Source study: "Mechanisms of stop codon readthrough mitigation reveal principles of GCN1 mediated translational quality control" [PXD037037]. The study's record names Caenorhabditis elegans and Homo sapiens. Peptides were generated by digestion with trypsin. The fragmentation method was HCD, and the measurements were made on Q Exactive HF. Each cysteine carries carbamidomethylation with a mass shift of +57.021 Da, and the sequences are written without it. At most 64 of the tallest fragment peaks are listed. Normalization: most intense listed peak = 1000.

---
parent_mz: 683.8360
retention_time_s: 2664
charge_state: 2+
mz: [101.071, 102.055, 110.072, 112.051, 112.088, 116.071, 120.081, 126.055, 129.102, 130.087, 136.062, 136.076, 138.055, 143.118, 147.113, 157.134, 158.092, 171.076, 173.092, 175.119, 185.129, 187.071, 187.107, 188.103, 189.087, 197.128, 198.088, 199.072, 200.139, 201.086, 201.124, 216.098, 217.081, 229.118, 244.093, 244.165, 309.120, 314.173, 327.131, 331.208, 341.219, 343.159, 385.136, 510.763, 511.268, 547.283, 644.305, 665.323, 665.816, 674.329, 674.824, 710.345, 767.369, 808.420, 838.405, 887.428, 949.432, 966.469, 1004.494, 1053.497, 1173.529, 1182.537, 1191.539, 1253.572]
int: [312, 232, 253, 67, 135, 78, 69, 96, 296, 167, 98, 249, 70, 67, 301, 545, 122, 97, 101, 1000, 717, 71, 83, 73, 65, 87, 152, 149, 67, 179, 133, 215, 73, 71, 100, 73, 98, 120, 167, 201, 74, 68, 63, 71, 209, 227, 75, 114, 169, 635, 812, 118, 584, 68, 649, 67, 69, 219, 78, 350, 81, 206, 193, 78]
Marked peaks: 175.119: y1+ +R; 331.208: y3+ +GV; 547.283: y5+ +SE; 710.345: y6+ +Y; 767.369: y7+ +G; 838.405: y8+ +A; 966.469: y9+ +Q; 1053.497: y10+ +S; 1182.537: y11+ +E; 1253.572: y12+ +A; 185.129: b2+ +LA; 314.173: b3+ +E; 158.092: y1-NH3+; 949.432: y9-NH3+; 157.134: a2+; 674.824: prec-H2O++; 173.092: internal AE-CO; 187.071: internal EG; 188.103: internal SQ-CO; 189.087: internal ES-CO; 198.088: internal SQ-H2O; 199.072: internal ES-H2O; 201.086: internal AE; 216.098: internal SQ; 217.081: internal ES; 101.071: immonium Q; 102.055: immonium E; 112.088: immonium R-NH3; 136.076: immonium Y
Call: LAESQAGYSEGVR (firm)
Mods: none; Calculated monoisotopic mass: 1365.6525 Da; Protein match: AAA+ ATPase domain-containing protein (CELE_Y53F4B.9, Q9NAC1); Observed mass: 1365.657 Da